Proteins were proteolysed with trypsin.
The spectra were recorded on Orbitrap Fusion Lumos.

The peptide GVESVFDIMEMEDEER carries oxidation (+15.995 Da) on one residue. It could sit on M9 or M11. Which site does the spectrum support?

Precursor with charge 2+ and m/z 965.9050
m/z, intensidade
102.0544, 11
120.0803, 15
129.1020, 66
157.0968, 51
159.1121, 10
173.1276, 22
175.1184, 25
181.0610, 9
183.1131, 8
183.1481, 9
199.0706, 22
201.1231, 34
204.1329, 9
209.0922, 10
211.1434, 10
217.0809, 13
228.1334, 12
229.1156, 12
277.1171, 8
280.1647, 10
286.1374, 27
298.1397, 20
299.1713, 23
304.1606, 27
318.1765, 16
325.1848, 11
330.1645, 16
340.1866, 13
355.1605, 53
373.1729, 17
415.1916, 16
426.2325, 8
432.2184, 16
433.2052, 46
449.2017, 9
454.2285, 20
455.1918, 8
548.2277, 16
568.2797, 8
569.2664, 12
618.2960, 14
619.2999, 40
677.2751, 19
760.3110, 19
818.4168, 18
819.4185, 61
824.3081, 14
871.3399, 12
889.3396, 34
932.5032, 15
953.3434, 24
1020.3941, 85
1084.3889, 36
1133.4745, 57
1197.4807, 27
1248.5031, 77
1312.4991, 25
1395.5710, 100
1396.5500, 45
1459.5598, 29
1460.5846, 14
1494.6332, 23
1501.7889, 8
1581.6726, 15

M11 is the modified position, so the peptide reads GVESVFDIMEM[Oxidation]EDEER. Putting the modification on M11 matches y6 at 824.3081 and y7 at 953.3434; putting it on M9 does not.

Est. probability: 0.99
Fragment ions:
m/z 175.1184: y1 +R
m/z 304.1606: y2 +E
m/z 433.2052: y3 +E
m/z 548.2277: y4 +D
m/z 677.2751: y5 +E
m/z 824.3081: y6 +M[Oxidation]
m/z 953.3434: y7 +E
m/z 1084.3889: y8 +M
m/z 1197.4807: y9 +I
m/z 1312.4991: y10 +D
m/z 1459.5598: y11 +F
m/z 157.0968: b2 +GV
m/z 286.1374: b3 +E
m/z 373.1729: b4 +S
m/z 619.2999: b6 +VF
m/z 415.1916: y3-H2O
m/z 760.3110: y6-CH4SO
m/z 1020.3941: y8-CH4SO
m/z 1133.4745: y9-CH4SO
m/z 1248.5031: y10-CH4SO
m/z 1395.5710: y11-CH4SO
m/z 1494.6332: y12-CH4SO
m/z 1581.6726: y13-CH4SO
m/z 355.1605: b4-H2O
m/z 454.2285: b5-H2O
m/z 129.1020: a2
m/z 449.2017: SVFD internal
m/z 102.0544: E immonium
m/z 120.0803: F immonium